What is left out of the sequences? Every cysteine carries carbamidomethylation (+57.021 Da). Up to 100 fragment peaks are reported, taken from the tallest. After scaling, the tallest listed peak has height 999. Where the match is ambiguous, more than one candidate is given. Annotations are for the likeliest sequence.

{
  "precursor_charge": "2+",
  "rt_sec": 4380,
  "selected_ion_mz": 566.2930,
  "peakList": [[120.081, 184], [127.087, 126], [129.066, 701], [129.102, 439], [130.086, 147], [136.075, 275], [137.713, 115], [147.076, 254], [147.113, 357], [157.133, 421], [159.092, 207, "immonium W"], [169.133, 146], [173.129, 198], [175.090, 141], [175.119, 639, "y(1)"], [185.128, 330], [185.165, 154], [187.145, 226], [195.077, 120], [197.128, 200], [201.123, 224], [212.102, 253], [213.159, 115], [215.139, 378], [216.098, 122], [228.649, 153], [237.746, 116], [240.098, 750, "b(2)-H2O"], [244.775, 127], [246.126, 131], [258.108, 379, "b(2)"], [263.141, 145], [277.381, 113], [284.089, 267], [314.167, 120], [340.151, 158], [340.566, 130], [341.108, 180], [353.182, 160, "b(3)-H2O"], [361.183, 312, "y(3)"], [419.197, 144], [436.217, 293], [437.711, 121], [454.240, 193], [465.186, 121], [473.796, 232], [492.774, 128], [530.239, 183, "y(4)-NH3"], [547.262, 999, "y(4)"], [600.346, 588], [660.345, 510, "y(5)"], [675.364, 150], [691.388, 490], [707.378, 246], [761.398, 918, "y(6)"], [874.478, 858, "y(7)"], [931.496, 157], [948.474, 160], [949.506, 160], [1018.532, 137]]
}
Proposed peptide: EQLTIWGER
Est. probability: 99%
Also possible: none
Mods: none | Formula: C50H78N14O16 | Intensity explained: 36% | Backbone bonds with an ion: 6 of 8 | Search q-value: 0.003 | From protein: Signal recognition particle receptor FtsY (ftsY, Q1LRQ9) | Location: 185-193 | Measured neutral mass: 1130.571 Da | Order not fixed by the main ion series: E1-Q2, G7-E8

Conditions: Organism: Cupriavidus metallidurans CH34. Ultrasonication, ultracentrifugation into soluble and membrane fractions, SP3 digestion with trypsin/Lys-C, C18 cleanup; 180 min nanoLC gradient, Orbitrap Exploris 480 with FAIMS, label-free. Sample conditions: medium: Tris-buffered mineral salt medium with sodium gluconate. Proteins were proteolysed with trypsin. Instrument used: Orbitrap Exploris 480. Fragmentation used: HCD.